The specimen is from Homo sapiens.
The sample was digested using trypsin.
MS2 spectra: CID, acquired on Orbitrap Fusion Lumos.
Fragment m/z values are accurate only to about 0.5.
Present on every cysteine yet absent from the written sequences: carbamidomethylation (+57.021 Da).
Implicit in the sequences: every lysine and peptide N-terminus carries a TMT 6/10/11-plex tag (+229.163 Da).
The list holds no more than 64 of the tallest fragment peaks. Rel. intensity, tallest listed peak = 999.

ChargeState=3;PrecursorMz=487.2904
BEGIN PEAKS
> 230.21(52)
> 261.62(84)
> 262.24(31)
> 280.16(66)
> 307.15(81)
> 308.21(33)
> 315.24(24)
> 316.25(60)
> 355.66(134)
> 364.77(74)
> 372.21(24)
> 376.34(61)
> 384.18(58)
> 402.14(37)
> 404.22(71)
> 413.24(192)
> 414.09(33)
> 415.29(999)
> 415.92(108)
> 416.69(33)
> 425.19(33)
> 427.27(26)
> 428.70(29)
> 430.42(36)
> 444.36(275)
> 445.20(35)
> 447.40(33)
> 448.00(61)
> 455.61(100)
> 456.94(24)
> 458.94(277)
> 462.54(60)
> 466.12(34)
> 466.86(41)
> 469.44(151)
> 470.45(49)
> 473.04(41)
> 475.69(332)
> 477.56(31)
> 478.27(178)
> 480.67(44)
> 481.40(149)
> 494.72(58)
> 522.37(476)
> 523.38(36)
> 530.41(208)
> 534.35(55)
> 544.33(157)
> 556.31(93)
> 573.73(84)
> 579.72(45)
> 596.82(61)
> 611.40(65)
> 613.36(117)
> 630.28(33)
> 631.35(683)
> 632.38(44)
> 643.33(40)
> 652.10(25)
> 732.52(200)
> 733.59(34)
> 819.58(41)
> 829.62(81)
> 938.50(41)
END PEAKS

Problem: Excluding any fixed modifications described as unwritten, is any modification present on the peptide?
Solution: No reportable modification.

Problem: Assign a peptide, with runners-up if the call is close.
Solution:
1. QSVSPPIPHLR | 0.99

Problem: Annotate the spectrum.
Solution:
  522.37 y4
  261.62 y4^2
  732.52 y6
  829.62 y7
  415.29 y7^2
  458.94 y8^2
  544.33 b3
  631.35 b4
  364.77 b5^2
  413.24 b6^2
  938.50 b7
  427.27 b2-H2O
  613.36 b4-H2O
  355.66 b5-H2O^2
  481.40 precursor-H2O^3
  523.38 y4 iso1
  632.38 b4 iso1
  733.59 y6 iso1

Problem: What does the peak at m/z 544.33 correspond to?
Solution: The m/z 544.33 peak is b3, meaning the first 3 residues (QSV), charge 1+.